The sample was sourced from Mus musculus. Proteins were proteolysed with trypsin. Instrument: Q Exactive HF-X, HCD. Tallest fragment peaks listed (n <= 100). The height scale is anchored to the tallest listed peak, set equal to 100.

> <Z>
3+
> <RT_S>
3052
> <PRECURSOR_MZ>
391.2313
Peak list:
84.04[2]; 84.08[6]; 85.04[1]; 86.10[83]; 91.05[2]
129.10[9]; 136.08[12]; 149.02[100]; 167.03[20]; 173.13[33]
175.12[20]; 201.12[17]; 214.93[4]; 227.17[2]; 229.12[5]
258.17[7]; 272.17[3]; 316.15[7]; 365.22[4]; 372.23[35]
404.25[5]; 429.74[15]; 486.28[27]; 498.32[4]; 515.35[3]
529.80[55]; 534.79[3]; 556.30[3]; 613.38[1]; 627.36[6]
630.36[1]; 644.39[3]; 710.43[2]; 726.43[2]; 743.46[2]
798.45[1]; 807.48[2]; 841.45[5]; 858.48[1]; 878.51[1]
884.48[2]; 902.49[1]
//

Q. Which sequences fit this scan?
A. {"LSLDVEALRR": "high"}

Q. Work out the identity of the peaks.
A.
84.04: immonium E-H2O
86.10: immonium L/I
173.13: a2+
175.12: y1+
201.12: b2+
229.12: internal-LD
258.17: y4++
316.15: internal-SLD
372.23: y6++
429.74: y7++
486.28: y8++
498.32: y4-NH3+
515.35: y4+
529.80: y9++
627.36: y5-NH3+
644.39: y5+
726.43: y6-NH3+
743.46: y6+
858.48: y7+

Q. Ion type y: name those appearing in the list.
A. y1, y4, y5, y6, y7, y8 and y9.

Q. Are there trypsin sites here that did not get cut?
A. Count: 1. Location: after R9.

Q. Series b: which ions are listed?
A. b2.